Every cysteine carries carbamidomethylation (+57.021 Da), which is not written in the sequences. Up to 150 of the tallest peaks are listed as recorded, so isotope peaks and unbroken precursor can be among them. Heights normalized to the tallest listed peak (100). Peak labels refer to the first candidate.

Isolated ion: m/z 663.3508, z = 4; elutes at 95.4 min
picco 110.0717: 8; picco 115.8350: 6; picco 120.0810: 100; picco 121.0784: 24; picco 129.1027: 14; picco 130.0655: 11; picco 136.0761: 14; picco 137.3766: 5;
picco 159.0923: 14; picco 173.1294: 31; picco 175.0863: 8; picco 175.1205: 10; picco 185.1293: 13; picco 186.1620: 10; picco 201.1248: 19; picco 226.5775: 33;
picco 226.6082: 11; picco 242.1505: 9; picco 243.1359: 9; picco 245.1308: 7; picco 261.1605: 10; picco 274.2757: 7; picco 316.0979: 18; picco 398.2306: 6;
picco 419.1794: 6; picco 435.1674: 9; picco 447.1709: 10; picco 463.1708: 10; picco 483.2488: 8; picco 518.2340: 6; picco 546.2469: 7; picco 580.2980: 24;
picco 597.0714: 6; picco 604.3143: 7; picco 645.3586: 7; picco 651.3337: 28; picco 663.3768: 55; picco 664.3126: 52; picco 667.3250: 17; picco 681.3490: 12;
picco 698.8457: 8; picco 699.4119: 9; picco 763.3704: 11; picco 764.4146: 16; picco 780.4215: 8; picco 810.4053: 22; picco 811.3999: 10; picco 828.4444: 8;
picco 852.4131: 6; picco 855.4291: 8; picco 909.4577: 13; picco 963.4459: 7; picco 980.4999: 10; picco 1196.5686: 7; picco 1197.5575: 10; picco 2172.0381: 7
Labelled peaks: 175.1205 (y1), 483.2488 (y4), 580.2980 (y5), 681.3490 (y6), 810.4053 (y7), 909.4577 (y8), 980.4999 (y9), 1196.5686 (y11), 698.8457 (y13 2+), 763.3704 (y14 2+), 855.4291 (y16 2+), 651.3337 (y18 3+), 201.1248 (b2), 699.4119 (b7), 828.4444 (b8), 173.1294 (a2), 110.0717 (H immonium)
Best match: SLQGTVLEIAIESISEAVETPGHNR
Certainty: 98%
Lower-ranked matches: none close
PTMs: none; Formula: C113H188N32O41; Calculated monoisotopic mass: 2649.3610 Da; Precursor mass error: +4.9 ppm; Share of listed intensity explained: 29%; Bonds covered: 14 of 24; Observed mass: 2649.374 Da

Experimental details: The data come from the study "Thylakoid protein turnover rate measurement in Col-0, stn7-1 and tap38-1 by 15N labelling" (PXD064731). Origin (species): Arabidopsis thaliana. Digestion of the proteins employed trypsin. Precursors were fragmented using HCD; instrument: Orbitrap Exploris 240.